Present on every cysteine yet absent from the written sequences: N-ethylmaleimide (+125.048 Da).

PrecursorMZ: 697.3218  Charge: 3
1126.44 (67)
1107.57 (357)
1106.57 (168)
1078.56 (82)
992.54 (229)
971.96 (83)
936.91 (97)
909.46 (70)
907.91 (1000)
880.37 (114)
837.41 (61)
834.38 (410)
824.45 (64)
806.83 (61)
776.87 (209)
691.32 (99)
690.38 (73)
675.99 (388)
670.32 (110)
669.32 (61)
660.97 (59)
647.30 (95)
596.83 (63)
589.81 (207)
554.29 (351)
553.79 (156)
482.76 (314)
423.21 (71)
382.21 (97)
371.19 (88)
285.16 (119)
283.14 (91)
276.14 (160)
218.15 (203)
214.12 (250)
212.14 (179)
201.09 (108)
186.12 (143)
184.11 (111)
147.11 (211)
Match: M[+15.9949]KFDSQEEDERNSFLAK, probability 0.99
Mods: oxidation on M1
Chemical formula: C88H136N24O33S
Theoretical neutral mass: 2088.9422 Da
Share of listed intensity explained: 54%
Taxon: Drosophila melanogaster
Residues whose order the peaks leave open: S5-Q6, E7-D9, E10-S13
Peak assignments:
* 147.11 = y1
* 218.15 = y2
* 482.76 = y8++
* 669.32 = y11++
* 776.87 = y13++
* 834.38 = y14++
* 907.91 = y15++
* 971.96 = y16++
* 276.14 = b2
* 423.21 = b3
* 1126.44 = b9
* 806.83 = b13++
* 880.37 = b14++
* 936.91 = b15++
* 212.14 = b2-CH4SO
* 675.99 = precursor-CH4SO+++
* 691.32 = precursor-H2O+++

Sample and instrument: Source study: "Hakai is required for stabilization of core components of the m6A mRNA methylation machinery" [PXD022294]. Source organism: Drosophila melanogaster. Recorded for this sample: strain: S2R+; material: cells; genotype: control knockdown (lacZ dsRNA). The protein sample was treated with trypsin for digestion. Instrument used: Q Exactive Plus. Fragmentation used: HCD.